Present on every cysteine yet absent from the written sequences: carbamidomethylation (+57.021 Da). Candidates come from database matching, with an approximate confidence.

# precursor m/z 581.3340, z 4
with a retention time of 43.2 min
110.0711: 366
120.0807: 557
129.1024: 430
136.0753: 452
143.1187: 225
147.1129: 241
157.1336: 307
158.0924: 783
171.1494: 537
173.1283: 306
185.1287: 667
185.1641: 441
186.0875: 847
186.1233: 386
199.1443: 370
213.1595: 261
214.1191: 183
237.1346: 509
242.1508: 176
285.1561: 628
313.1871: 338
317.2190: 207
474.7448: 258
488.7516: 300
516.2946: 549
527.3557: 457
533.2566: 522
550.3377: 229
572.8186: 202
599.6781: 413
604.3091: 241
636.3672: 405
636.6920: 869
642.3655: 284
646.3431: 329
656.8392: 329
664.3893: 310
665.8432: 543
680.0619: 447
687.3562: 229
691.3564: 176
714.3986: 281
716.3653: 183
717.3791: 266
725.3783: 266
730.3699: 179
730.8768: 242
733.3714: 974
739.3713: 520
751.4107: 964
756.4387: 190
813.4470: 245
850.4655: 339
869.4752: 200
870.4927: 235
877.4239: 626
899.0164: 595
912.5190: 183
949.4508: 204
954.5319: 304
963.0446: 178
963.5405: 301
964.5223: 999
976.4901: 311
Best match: NAVIQGLDKPHCLVLHPILGK [very likely, 90%]
Error: +1.2 ppm
Explained intensity: 27%
Protein match: EGF-like domain-containing protein (SMAX5B_014046, A0A2U9BGW7)
Protein positions: 1709-1729
Taxon: Scophthalmus maximus
Neutral mass: 2321.307 Da
Residues whose order the peaks leave open: N1-A2, G6-H16, P17-I18, L19-G20
Fragment ions:
147.11: y1
317.22: y3
527.36: y5
899.02: y16^2
599.68: y16^3
963.04: y17^2
642.37: y17^3
680.06: y18^3
186.09: b2
285.16: b3
129.10: y1-H2O
186.12: y2-H2O
954.53: y17-NH3^2
158.09: a2
110.07: H immonium
963.54: y17^2 isotope
Probably mixed in: VHTIVVSVQHDDFISLEEQK (4+, m/z 581.55): b2 237.13, y4 533.26, b5 550.34, y5 646.34, y6 733.37

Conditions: The specimen is from Scophthalmus maximus. Sample conditions: material: liver lipid droplets; time: 48 hours post-injection; treatment: PBS injection (control). The enzyme used for digestion was trypsin. MS instrument: Q Exactive HF | fragmentation: HCD.